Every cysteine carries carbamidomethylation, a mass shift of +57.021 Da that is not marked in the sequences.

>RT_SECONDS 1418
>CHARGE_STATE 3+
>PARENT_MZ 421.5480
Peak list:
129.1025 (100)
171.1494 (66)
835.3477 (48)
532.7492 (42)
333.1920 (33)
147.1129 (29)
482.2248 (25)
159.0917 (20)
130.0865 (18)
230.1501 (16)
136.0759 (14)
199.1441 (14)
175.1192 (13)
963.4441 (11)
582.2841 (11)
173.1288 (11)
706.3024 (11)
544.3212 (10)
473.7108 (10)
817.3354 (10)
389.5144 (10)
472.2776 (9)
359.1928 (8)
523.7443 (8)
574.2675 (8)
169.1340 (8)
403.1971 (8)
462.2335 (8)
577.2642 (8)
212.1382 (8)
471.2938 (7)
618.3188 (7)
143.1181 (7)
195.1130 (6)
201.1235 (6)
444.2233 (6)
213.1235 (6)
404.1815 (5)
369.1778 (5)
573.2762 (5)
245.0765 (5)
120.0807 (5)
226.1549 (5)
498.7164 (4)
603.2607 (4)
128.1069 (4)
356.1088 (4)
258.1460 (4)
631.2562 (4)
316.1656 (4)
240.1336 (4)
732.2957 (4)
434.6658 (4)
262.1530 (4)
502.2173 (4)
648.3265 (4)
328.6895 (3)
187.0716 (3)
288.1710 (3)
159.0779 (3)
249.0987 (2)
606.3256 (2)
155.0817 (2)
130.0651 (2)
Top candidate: VVTKEEDEWK
Estimated confidence: 99%
Elemental formula: C56H87N13O20 | Share of listed intensity explained: 74% | Source protein: CDV3 homolog (CDV3, E1BEM3) | Position in protein: 77-86 | Protein's organism: Bos taurus | Observed mass: 1261.622 Da | Residues whose order the peaks leave open: none
Peak labels: 129.1025 y1-H2O, 130.0865 y1-NH3, 147.1129 y1, 159.0917 W immonium, 171.1494 a2, 173.1288 internal-VT-CO, 199.1441 b2, 201.1235 internal-VT, 212.1382 internal-TK-H2O, 230.1501 internal-TK, 240.1336 internal-KE-H2O, 245.0765 internal-ED, 258.1460 internal-KE, 316.1656 y2-NH3, 333.1920 y2, 359.1928 internal-TKE, 444.2233 y3-H2O, 462.2335 y3, 473.7108 y7-NH3++, 482.2248 y7++, 502.2173 internal-KEED, 523.7443 y8-H2O++, 532.7492 y8++, 573.2762 y9-H2O++, 577.2642 y4, 582.2841 y9++, 706.3024 y5, 817.3354 y6-H2O, 835.3477 y6, 963.4441 y7

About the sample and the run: The sample was prepared from Bos taurus. The study characterises proteins that may form the extracellular diffusion barrier in the bovine lens. Three regions of the lens cortex, defined by dye penetration, were isolated by laser capture microdissection. Soluble and insoluble protein fractions from each region were compared by quantitative proteomics. Sample details: material: lens cortex (laser capture microdissected). Peptides were generated by digestion with trypsin. Instrument: Q Exactive Plus; fragmentation: HCD.